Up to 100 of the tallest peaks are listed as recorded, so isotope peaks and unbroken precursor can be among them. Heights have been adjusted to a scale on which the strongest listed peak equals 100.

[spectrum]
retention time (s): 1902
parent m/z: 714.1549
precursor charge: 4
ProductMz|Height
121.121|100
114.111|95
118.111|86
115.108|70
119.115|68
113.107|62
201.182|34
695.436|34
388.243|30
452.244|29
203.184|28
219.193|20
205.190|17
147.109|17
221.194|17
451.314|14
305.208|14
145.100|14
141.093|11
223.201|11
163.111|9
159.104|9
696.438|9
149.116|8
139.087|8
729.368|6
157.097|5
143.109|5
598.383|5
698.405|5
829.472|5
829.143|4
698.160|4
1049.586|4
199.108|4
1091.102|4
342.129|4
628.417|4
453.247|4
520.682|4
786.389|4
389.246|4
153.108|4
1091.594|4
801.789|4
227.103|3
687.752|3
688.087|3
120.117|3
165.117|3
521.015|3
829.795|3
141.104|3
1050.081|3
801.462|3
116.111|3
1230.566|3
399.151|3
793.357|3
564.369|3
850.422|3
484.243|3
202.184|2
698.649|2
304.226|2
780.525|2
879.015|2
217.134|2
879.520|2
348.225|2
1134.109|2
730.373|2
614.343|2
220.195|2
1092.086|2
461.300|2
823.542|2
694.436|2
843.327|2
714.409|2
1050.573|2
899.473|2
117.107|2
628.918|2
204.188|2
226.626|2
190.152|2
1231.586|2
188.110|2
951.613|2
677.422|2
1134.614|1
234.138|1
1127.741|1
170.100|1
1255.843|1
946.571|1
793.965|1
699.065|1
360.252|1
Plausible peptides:
1) [iTRAQ8plex]-M[Oxidation]PEDGLSEDK[iTRAQ8plex]K[iTRAQ8plex]PFK[iTRAQ8plex] (prob. 99%)
Mods: an iTRAQ 8-plex tag on the N-terminus, oxidation on M1, an iTRAQ 8-plex tag on K10, an iTRAQ 8-plex tag on K11 and an iTRAQ 8-plex tag on K14
Elemental formula: C99[13C]28H209N29[15N]4O37S
Calculated mass: 2852.6029 Da
Precursor error: -4.3 ppm
Explained intensity: 64%
Cleavages seen: 7 of 13
Precursor neutral mass: 2852.590 Da
Order not shown by the fragments: P2-D4, G5-D9
Peak annotations: 451.314 is y1; 598.383 is y2; 695.436 is y3; 348.225 is y3^2; 1127.741 is y4; 564.369 is y4^2; 780.525 is y5^2; 520.682 is y5^3; 687.752 is y10^3; 801.462 is y13^3; 452.244 is b1; 793.357 is b4; 677.422 is y3-H2O; 614.343 is b3-CH4SO; 729.368 is b4-CH4SO; 786.389 is b5-CH4SO; 899.473 is b6-CH4SO; 1230.566 is b9-CH4SO; 342.129 is int(PED); 399.151 is int(PEDG); 305.208 is cleaved tag; 113.107 is tag reporter; 114.111 is tag reporter; 115.108 is tag reporter; 116.111 is tag reporter; 117.107 is tag reporter; 118.111 is tag reporter; 119.115 is tag reporter; 120.117 is tag reporter; 121.121 is tag reporter; 453.247 is b1 iso1; 521.015 is y5^3 iso1; 688.087 is y10^3 iso1; 696.438 is y3 iso1; 730.373 is b4-CH4SO iso1

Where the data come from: The sample derives from Capra hircus. Sample conditions: strain: Anhui white goat; material: ovary; itraq mix: prepubertal and pubertal ovaries. Proteolytic enzyme: trypsin. Mass spectrometer used: Q Exactive HF.